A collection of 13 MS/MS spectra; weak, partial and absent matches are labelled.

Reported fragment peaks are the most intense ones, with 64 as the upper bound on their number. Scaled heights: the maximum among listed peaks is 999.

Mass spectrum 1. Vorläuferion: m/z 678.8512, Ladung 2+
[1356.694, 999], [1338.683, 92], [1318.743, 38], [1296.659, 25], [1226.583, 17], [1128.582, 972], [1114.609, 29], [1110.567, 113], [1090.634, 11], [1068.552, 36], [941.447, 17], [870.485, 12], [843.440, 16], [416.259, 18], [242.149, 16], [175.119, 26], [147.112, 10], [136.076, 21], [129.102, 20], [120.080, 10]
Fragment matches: no assignments
Possible identities: not identified

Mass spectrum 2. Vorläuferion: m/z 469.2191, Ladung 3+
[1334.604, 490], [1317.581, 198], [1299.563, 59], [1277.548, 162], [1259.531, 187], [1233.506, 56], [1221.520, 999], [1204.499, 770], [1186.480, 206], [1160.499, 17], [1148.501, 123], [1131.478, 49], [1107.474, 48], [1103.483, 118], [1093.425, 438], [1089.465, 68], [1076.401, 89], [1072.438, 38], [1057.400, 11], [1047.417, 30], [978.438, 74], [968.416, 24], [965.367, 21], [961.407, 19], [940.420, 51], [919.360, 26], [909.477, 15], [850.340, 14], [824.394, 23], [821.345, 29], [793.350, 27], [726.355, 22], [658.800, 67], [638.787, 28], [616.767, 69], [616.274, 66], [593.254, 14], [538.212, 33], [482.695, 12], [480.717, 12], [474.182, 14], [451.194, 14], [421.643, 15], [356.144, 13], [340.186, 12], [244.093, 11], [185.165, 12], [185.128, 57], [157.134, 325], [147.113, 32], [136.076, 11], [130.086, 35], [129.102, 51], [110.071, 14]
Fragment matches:
y1 +K	147.113
y8	1107.474
y9 +N	1221.520
y10 +L	1334.604
b2 +AL	185.128
b7	821.345
b8 +F	968.416
b9 +Y	1131.478
b10 +Q	1259.531
y1-H2O	129.102
y1-NH3	130.086
y8-H2O	1089.465
y9-NH3	1204.499
y10-NH3	1317.581
y10-H2O++	658.800
a2	157.134
a7	793.350
a8	940.420
a9	1103.483
imm Y	136.076
Possible identities: {"ALNEINQFYQK and a calcium ion in place of two protons (+37.947 Da), position not fixed by the fragments": "90%"}

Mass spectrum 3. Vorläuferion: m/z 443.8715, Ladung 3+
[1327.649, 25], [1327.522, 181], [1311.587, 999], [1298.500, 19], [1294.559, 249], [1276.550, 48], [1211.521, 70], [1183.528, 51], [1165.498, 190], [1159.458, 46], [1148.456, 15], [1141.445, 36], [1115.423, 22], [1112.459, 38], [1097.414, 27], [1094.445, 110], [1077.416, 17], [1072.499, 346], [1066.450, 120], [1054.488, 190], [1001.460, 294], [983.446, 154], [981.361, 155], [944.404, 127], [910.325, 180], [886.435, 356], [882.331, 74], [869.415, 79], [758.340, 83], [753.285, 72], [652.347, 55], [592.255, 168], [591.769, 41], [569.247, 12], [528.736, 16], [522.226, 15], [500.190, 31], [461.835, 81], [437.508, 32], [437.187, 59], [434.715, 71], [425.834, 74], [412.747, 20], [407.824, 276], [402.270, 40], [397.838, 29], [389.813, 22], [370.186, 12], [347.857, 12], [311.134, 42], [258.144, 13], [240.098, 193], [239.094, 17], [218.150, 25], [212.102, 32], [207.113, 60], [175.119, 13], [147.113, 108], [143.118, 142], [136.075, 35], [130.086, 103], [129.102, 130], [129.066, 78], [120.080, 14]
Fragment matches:
y1 +K	147.113
y2 +A	218.150
y4 +AL	402.270
y7++ +AVE(+37.95)	370.186
y8 +F	886.435
y9 +D	1001.460
y10 +A	1072.499
b10	1112.459
y1-H2O	129.102
y1-NH3	130.086
y8-NH3	869.415
y8-H2O++	434.715
y9-H2O	983.446
y10-H2O	1054.488
y11-NH3	1183.528
b2-H2O	240.098
b3-H2O	311.134
b8-H2O	910.325
b9-H2O	981.361
b10-H2O	1094.445
imm F	120.080
Possible identities: {"EQADFAVEALAK plus a calcium ion in place of two protons (+37.947 Da), site not determined": "90%"}

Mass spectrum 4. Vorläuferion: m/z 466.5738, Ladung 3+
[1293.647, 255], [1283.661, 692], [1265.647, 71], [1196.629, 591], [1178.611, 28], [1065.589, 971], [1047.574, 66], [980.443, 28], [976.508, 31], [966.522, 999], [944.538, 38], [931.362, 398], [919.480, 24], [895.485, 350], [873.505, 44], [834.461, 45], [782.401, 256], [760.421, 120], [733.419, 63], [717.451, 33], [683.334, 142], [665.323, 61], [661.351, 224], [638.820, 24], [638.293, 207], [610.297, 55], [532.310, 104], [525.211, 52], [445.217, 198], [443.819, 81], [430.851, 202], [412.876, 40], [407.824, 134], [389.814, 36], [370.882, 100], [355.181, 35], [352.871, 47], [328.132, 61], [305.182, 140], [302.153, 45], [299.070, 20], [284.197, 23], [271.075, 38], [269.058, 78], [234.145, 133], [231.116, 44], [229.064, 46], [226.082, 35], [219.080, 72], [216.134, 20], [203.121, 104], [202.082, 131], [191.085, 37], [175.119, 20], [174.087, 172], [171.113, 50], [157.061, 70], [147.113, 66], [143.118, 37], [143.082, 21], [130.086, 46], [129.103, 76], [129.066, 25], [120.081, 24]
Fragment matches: no assignments
Possible identities: unassigned

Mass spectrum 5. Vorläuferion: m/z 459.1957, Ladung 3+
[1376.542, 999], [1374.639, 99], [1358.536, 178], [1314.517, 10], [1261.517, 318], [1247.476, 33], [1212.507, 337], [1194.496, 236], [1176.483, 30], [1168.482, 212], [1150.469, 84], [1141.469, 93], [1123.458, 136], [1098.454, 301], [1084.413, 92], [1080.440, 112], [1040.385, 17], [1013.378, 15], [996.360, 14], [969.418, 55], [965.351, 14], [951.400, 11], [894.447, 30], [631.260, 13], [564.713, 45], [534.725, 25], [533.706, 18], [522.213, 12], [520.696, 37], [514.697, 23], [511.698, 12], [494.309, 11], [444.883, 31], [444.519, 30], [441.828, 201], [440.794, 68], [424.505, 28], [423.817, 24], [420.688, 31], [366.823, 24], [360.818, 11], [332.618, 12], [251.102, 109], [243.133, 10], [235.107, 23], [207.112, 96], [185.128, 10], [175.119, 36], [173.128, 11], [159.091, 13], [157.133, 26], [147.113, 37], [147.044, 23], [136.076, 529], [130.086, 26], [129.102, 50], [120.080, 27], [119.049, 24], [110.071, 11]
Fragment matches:
y1 +K	147.113
y8++	514.697
y9 +L	1141.469
y10 +A	1212.507
b2 +YA	235.107
y1-H2O	129.102
y1-NH3	130.086
y9-H2O	1123.458
y10-H2O	1194.496
a2	207.112
imm Y	136.076
Possible identities: {"YALYDATYETK + a calcium ion in place of two protons (+37.947 Da) (site open)": "40%", "anything else": "60%"}

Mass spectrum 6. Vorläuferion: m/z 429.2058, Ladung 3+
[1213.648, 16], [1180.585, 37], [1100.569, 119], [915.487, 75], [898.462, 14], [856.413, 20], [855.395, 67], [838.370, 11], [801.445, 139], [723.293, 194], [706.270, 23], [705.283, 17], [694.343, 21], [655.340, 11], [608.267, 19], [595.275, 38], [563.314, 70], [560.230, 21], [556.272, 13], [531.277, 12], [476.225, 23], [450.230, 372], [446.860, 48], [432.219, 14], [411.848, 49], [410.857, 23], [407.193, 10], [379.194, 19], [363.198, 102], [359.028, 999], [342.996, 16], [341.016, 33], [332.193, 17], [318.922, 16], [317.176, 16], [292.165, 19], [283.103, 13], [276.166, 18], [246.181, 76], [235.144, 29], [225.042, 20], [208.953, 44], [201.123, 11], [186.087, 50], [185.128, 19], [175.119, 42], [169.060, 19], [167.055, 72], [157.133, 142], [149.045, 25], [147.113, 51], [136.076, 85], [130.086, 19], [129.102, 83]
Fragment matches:
y1 +R	175.119
y2 +T	276.166
y3 +S	363.198
y4 +S	450.230
y5 +I	563.314
b2 +YK	292.165
b3 +N(+0.98)	407.193
b5 +NS	608.267
b6 +D	723.293
y4-H2O	432.219
b6-H2O	705.283
b6-NH3	706.270
a3	379.194
imm Y	136.076
Possible identities: {"YKN(+0.98)NSDISSTR": "90%", "YKNN(+0.98)SDISSTR": "10%"}
Explained intensity: 28%; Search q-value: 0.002

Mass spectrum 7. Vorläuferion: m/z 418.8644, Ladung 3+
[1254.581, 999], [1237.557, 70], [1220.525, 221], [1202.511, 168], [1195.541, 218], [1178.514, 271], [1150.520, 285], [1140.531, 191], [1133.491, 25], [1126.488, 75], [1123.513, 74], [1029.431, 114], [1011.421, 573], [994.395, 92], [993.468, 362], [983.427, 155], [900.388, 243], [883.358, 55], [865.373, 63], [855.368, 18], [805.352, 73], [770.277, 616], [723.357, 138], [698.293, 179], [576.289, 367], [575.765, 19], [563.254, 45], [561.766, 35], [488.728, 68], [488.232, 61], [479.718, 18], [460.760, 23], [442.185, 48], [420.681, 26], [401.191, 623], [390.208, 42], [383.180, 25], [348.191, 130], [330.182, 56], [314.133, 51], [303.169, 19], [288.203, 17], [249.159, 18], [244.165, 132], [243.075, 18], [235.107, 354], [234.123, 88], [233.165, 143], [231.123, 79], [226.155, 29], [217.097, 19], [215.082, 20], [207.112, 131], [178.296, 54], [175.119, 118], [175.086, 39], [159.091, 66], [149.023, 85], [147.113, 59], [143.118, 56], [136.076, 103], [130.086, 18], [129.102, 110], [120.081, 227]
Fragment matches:
y1 +K	147.113
y2 +P	244.165
y9	993.468
y10 +F	1140.531
b7	770.277
b8 +I	883.358
b9 +Q	1011.421
y1-H2O	129.102
y1-NH3	130.086
y2-H2O	226.155
y7-H2O	805.352
y9-H2O++	488.232
y9-NH3++	488.728
y10-NH3	1123.513
y10-H2O++	561.766
b9-NH3	994.395
a2	234.123
a8	855.368
a9	983.427
precursor	1254.581
imm F	120.081
Possible identities: {"NFGIGQDIQPK plus a calcium ion in place of two protons (+37.947 Da), site not determined": "90%"}

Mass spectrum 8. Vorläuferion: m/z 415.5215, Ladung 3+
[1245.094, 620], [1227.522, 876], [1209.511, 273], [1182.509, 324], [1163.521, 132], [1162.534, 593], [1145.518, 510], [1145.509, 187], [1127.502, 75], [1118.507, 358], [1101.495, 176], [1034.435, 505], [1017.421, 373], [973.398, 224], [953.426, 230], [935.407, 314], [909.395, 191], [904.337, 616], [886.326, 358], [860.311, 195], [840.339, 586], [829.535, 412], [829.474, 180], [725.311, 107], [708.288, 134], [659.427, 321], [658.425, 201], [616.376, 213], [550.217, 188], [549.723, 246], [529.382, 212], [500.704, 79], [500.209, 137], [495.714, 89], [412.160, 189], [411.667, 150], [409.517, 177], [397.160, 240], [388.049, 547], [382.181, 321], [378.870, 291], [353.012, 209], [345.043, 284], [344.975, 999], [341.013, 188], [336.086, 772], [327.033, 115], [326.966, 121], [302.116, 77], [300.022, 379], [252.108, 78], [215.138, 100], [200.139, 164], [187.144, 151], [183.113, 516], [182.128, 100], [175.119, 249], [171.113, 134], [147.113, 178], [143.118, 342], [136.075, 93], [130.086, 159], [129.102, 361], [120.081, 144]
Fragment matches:
y1 +K	147.113
y7	904.337
y7+++	302.116
y8 +L	1017.421
y1-H2O	129.102
y1-NH3	130.086
y7-CH4SO	840.339
y7-H2O	886.326
y8-CH4SO	953.426
y8-H2O++	500.209
y8-NH3++	500.704
a2	200.139
precursor-H2O+++	409.517
Possible identities: {"QVLDNLTM(+15.99)EK plus a calcium ion in place of two protons (+37.947 Da), site not determined": "30%", "anything else": "70%"}

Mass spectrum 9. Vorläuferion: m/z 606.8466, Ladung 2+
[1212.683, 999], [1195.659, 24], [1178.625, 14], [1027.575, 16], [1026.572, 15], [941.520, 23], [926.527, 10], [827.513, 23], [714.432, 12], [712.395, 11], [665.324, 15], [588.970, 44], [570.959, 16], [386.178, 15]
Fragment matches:
y6	714.432
y7 +L	827.513
b3 +(+57.02)-RGD	386.178
b8	941.520
precursor	1212.683
Possible identities: {"(+57.02)-RGDLPFVVPR": "25%", "RGD(+57.02)LPFVVPR": "10%", "anything else": "65%"}

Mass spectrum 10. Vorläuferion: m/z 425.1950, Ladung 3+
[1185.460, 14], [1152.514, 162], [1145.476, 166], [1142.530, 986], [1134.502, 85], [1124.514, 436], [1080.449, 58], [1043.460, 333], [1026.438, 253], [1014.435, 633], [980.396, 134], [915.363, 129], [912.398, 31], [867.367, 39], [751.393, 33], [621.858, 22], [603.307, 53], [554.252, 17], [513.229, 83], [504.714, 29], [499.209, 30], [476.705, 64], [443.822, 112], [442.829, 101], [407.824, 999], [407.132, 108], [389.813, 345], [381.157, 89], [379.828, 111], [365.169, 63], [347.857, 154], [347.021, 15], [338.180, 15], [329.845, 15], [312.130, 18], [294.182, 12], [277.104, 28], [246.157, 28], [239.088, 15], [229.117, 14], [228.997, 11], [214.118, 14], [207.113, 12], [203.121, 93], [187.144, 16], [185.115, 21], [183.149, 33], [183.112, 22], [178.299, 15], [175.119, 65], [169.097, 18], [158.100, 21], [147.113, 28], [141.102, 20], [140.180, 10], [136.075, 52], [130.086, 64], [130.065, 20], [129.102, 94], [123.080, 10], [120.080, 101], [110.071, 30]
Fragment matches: no assignments
Possible identities: unidentified

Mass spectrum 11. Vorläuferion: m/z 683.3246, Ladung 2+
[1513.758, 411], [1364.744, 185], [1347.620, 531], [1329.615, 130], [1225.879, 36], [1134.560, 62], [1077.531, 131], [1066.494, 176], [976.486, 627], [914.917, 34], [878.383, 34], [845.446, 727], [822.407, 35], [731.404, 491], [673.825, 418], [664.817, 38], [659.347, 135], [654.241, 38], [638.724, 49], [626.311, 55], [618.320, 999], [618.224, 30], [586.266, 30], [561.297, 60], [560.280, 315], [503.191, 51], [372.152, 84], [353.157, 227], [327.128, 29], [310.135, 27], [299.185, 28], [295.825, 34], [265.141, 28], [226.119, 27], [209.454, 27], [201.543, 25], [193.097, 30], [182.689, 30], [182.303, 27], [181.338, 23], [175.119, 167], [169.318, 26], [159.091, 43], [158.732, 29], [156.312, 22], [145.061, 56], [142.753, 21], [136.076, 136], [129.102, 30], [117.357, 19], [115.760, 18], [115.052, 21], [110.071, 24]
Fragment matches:
y1 +R	175.119
y5	561.297
y6 +G	618.320
y7 +L	731.404
y8 +N	845.446
y9 +M	976.486
y10 +T	1077.531
y11 +G	1134.560
b2 +SG	145.061
b5-H2O	372.152
b6-H2O	503.191
b7-NH3	618.224
Possible identities: {"SGSGTMNLGGS(+27.99)LTR": "50%", "SGSGTMNLGGSLT(+27.99)R": "35%", "anything else": "15%"}

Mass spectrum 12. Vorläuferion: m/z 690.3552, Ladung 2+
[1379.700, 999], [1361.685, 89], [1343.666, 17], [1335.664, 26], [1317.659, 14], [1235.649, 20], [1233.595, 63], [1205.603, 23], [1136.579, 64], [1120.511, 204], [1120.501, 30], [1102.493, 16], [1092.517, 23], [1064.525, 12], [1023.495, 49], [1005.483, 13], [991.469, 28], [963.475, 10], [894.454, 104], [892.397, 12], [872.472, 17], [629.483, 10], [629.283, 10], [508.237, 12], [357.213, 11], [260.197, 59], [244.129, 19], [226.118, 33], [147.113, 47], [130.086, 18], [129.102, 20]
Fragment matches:
y1 +K	147.113
y2 +I	260.197
y8	894.454
y9 +E	1023.495
y10 +L	1136.579
y11 +V	1235.649
b3 +GSV	244.129
b4 +L	357.213
b9	892.397
b10 +V	991.469
b11 +E	1120.511
b12 +I	1233.595
y1-H2O	129.102
y1-NH3	130.086
y9-H2O	1005.483
b3-H2O	226.118
b11-H2O	1102.493
a10	963.475
a11	1092.517
a12	1205.603
precursor	1379.700
Possible identities: {"GSVLEPEGTVEIK with a sodium ion in place of a proton (+21.982 Da); the site is not settled": "90%"}

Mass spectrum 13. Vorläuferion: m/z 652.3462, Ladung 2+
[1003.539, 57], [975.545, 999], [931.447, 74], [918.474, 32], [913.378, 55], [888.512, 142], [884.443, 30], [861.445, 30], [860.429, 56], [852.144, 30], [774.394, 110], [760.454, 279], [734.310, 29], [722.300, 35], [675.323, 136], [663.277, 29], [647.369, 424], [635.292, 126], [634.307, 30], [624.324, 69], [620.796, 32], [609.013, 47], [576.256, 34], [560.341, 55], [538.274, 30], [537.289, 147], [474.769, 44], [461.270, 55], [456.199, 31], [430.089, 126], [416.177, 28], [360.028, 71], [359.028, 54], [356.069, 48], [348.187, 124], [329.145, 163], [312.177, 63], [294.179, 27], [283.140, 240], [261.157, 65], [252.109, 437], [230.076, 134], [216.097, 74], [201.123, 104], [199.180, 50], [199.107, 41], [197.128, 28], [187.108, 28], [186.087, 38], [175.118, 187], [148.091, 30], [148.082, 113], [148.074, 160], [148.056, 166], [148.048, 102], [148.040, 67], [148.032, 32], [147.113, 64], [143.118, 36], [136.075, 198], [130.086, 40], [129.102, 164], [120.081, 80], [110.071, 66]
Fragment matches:
y1 +K	147.113
y3 +GG	261.157
y4 +S	348.187
y5 +L	461.270
y6 +V	560.341
y7 +S	647.369
y8 +I	760.454
y9 +Q	888.512
y10 +S	975.545
b2 +NS(+27.99)	230.076
b3 +V	329.145
b4 +S	416.177
y1-H2O	129.102
y1-NH3	130.086
y2-NH3	187.108
Possible identities: {"NS(+27.99)VSQISVLSGGK": "60%", "(+27.99)-NSVSQISVLSGGK": "30%"}

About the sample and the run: The sample was taken from Homo sapiens. Protein cleavage by trypsin. Instrument: Orbitrap Fusion Lumos. Where isotope peaks gave a fragment's charge, it was converted to its singly charged m/z.